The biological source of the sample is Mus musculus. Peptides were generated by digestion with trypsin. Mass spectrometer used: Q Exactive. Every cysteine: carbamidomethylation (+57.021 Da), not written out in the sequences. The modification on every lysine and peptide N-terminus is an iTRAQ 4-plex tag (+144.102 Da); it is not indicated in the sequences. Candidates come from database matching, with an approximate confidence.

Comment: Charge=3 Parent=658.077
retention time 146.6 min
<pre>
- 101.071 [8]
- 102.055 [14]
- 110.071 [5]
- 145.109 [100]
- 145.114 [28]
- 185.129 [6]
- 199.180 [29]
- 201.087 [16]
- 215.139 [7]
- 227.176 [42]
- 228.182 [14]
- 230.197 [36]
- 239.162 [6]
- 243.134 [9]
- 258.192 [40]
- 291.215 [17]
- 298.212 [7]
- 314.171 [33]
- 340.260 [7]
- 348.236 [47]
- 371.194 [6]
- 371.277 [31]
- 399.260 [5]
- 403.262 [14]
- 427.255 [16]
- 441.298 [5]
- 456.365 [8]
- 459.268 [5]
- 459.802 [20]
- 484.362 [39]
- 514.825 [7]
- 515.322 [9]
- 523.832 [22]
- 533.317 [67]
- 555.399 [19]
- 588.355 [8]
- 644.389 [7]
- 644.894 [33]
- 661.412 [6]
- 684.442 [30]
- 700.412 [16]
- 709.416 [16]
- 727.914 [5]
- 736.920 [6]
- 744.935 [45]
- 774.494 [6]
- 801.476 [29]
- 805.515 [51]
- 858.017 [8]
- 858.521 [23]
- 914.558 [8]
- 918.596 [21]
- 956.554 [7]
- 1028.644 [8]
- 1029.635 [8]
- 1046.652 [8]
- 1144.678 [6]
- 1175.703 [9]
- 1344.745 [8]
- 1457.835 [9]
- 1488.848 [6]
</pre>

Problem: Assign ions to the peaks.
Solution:
y1 +K 291.215
y2 +G 348.236
y4 +GQ 533.317
y5 +K 805.515
y5++ 403.262
y6 +L 918.596
y6++ 459.802
y7 +Q 1046.652
y7++ 523.832
y8 +E 1175.703
y8++ 588.355
y9++ +L 644.894
y10++ +E 709.416
y11++ +A 744.935
y12++ +L 801.476
y13++ +L 858.017
b1 +I 258.192
b2 +L 371.277
b3 +L 484.362
b4 +A 555.399
b5 +E 684.442
y3-NH3 459.268
y7-NH3 1029.635
y7-NH3++ 515.322
y10-H2O++ 700.412
a1 230.197
a3 456.365
internal LA 185.129
internal LL-CO 199.180
internal AE 201.087
internal EL-CO 215.139
internal LL 227.176
internal EL 243.134
internal LLA 298.212
internal LAE 314.171
internal LEQ 371.194
internal LLAE 427.255
imm(Q) 101.071
imm(E) 102.055
whole tag 145.109
internal LL iso1 228.182

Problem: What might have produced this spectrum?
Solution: ILLAELEQLKGQGK (99%)

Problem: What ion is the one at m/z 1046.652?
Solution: It is y7 at m/z 1046.652: the last 7 residues (QLKGQGK), charge 1+.

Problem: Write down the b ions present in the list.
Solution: b1, b2, b3, b4 and b5.

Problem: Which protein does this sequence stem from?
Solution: Vimentin (Vim, P20152), residues 130 to 143.